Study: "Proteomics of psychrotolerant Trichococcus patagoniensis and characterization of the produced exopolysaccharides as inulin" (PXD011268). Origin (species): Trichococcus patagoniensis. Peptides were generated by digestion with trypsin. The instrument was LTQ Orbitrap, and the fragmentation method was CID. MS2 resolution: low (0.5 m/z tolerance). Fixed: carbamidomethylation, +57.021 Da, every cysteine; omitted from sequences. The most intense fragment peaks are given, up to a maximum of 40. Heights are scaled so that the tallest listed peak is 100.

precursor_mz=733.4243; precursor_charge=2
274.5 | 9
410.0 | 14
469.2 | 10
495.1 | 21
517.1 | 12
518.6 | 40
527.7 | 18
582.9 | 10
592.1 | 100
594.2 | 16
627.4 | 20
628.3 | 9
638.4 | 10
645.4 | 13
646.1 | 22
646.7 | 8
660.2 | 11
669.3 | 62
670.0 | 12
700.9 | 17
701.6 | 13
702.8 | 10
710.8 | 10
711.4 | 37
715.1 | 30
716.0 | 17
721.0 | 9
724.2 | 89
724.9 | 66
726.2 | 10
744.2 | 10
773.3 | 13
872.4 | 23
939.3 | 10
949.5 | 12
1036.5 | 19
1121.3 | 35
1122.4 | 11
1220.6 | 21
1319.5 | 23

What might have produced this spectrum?
(pyro)-QATPGGVVKKGDVVK
Match probability: 0.99

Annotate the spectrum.
a5 410.0
b6 495.1
y5 517.1
y12-H2O^2 582.9
y12^2 592.1
b7 594.2
y6 645.4
prec-H2O^2 724.2
y7 773.3
y8 872.4
b10 949.5
b12 1121.3
b12 isotope 1122.4
b13 1220.6
b14 1319.5